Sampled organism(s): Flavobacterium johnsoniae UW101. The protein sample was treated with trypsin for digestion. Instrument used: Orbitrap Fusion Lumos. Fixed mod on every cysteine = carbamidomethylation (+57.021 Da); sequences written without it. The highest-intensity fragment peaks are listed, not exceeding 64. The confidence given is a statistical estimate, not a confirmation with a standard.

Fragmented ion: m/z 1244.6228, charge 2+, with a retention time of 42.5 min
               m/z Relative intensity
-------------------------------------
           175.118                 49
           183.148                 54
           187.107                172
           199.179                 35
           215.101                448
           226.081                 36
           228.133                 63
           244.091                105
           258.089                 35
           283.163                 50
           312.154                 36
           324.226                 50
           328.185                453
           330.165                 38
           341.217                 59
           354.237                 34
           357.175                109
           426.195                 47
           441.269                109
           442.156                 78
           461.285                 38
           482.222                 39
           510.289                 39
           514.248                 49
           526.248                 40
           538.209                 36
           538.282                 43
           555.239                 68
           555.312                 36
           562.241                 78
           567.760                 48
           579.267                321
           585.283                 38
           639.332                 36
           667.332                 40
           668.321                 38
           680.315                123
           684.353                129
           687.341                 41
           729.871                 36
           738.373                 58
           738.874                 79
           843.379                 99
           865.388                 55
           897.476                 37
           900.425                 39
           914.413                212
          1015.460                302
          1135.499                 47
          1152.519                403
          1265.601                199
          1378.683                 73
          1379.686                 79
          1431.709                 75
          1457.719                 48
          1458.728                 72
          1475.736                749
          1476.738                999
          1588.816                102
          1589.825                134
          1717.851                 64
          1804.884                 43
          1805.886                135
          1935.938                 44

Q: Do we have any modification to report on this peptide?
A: The answer is no.

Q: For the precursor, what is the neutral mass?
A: From (m/z − 1.00728) × 2 we get 2487.231 Da.

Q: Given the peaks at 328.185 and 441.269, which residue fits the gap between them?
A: A gap of 113.084 fits leucine or isoleucine (L/I), residue mass 113.084.

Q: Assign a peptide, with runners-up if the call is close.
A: DVILNESELPILHTAYTPCFR, firm, 99%

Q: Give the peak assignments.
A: y12 iso1 (1476.738) | y12 (1475.736) | b3 (328.185) | b2 (215.101) | y9 (1152.519) | y4 (579.267) | y8 (1015.460) | y7 (914.413) | y10 (1265.601) | a2 (187.107) | y13 iso1 (1589.825) | b6 (684.353) | y5 (680.315) | LNE internal (357.175) | b4 (441.269) | NE internal (244.091) | y13 (1588.816) | y6 (843.379) | y12++ iso1 (738.874) | y11 iso1 (1379.686) | y4-NH3 (562.241) | y11 (1378.683) | y12-H2O iso1 (1458.728) | y14 (1717.851) | LN internal (228.133) | ILN internal (341.217) | y12++ (738.373) | LPI internal (324.226) | y1 (175.118) | y12-H2O (1457.719) | y9-NH3 (1135.499) | y15 (1804.884) | b5-NH3 (538.282) | b6-NH3 (667.332) | b8 (900.425) | SEL internal (330.165) | PILH internal (461.285) | NE-H2O internal (226.081) | SEL-H2O internal (312.154) | b5 (555.312) | PC internal (258.089)

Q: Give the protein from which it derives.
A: Serine--tRNA ligase (Fjoh_0847, A5FLP7), residues 244 to 264.

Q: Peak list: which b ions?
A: b2, b3, b4, b5, b6 and b8.

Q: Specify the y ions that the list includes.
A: y1, y4, y5, y6, y7, y8, y9, y10, y11, y12, y13, y14 and y15.

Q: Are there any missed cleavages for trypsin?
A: No site was missed.